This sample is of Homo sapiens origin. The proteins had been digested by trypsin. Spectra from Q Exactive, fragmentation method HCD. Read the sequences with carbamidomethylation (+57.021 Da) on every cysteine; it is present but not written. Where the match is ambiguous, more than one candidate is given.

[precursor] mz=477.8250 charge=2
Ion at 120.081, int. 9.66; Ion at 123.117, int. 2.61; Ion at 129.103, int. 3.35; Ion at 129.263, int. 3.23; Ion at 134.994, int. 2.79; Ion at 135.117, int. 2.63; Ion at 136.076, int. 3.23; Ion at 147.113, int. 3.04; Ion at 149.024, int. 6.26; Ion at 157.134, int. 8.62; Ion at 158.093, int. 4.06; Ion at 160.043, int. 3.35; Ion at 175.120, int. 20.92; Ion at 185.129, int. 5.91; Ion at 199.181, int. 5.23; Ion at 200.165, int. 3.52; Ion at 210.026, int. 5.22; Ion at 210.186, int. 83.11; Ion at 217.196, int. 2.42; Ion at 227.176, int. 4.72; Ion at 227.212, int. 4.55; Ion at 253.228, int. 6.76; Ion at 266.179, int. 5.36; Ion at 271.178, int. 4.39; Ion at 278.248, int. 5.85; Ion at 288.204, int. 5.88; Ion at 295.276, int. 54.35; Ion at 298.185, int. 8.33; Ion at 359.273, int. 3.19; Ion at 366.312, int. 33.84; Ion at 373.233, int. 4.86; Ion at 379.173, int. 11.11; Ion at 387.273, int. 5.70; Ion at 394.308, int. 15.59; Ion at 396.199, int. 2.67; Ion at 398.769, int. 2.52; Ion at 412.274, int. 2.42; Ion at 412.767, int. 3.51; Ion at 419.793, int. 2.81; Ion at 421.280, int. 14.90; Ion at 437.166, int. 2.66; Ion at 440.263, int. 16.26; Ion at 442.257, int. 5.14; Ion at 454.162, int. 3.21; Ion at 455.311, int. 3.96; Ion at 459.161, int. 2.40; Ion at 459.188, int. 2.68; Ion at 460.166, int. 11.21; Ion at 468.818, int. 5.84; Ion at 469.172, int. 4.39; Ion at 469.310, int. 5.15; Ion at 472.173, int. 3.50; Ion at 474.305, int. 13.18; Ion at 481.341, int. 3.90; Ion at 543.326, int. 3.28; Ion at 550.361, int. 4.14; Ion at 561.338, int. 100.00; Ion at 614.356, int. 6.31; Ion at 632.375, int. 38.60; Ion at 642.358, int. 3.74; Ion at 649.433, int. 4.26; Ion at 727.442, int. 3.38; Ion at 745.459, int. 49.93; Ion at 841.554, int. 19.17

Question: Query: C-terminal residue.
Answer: The residue is arginine (R).

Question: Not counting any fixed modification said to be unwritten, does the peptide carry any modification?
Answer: Modifications to report: none.

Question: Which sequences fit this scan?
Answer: LLNKVVLR
Conf.: 90%

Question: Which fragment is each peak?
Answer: 158.093 = y1-NH3+ | 175.120 = y1+ | 199.181 = a2+ | 227.176 = b2+ | 271.178 = y2-NH3+ | 288.204 = y2+ | 387.273 = y3+ | 412.767 = y7-NH3++ | 421.280 = y7++ | 468.818 = precursor-H2O++ | 469.310 = b4+ | 649.433 = b6-H2O+ | 841.554 = y7+

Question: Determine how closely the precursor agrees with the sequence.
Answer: The calculated m/z is 477.8266, so the error is -3.3 ppm.

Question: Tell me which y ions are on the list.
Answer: y1, y2, y3 and y7.